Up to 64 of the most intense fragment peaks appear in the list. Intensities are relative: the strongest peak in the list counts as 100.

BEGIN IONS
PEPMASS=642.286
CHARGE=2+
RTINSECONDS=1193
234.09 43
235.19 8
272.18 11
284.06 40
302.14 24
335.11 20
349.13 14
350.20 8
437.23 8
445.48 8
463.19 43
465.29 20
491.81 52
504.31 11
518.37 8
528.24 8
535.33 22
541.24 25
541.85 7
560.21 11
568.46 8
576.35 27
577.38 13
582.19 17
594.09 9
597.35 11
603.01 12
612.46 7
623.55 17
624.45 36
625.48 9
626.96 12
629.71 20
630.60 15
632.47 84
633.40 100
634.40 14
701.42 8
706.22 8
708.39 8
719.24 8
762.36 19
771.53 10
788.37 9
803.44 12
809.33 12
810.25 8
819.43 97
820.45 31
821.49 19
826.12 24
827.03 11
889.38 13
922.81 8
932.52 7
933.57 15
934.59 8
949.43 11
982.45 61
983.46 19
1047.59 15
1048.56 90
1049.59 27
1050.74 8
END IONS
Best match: DSVYGEGLQC(+57.02)R
P(correct): 99%
Modified residues: carbamidomethylation on C10 | Elemental formula: C52H82N16O20S | Calculated mass: 1282.5612 Da | Bond coverage: 7 of 10 | Source protein: Prohibitin (Tb08.4A8.510, Q57UX1) | Precursor neutral mass: 1282.557 Da | Order taken from the database: D1-S2, E6-G7, C10-R11
Matched peaks: 284.06: b3-H2O | 302.14: b3 | 335.11: y2 | 437.23: a4 | 463.19: y3 | 465.29: b4 | 491.81: y8^2+ | 504.31: b5-H2O | 541.24: y9^2+ | 576.35: y4 | 577.38: y4 M+1 | 708.39: b7 | 762.36: y6 | 803.44: b8-H2O | 819.43: y7 | 820.45: y7 M+1 | 932.52: b9-NH3 | 949.43: b9 | 982.45: y8 | 983.46: y8 M+1

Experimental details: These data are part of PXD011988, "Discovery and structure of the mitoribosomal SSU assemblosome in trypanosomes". The origin of the sample is Trypanosoma brucei brucei TREU927. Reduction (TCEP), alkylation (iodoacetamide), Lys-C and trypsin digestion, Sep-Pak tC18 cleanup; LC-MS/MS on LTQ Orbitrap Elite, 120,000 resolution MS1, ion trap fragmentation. Digestion: trypsin. The data come from LTQ Orbitrap Elite. Fragment tolerance: 0.5 m/z.